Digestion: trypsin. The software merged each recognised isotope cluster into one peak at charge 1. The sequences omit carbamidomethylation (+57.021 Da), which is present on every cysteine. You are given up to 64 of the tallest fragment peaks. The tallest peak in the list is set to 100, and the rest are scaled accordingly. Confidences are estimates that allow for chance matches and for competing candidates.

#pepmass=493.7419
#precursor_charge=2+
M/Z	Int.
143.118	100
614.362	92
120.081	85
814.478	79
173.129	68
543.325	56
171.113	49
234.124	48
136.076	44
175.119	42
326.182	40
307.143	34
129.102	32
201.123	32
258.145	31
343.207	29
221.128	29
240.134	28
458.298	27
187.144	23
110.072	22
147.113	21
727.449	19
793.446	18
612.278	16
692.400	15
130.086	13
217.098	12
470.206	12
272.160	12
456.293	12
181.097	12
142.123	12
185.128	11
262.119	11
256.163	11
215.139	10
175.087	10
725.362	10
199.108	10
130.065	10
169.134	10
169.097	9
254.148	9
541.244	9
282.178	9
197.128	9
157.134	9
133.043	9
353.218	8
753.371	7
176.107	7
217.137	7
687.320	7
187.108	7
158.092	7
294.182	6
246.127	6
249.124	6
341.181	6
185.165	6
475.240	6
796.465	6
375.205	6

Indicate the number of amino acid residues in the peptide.
8 residues in total.

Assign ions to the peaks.
147.113 is y1 +K; 307.143 is y2 +C; 470.206 is y3 +Y; 541.244 is y4 +A; 612.278 is y5 +A; 725.362 is y6 +L; 262.119 is b2 +NF; 375.205 is b3 +L; 129.102 is y1-H2O; 130.086 is y1-NH3; 234.124 is a2; 256.163 is int LAA; 120.081 is F immonium; 133.043 is C(cam) immonium; 136.076 is Y immonium

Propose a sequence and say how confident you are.
NFLAAYCK - firm, 99%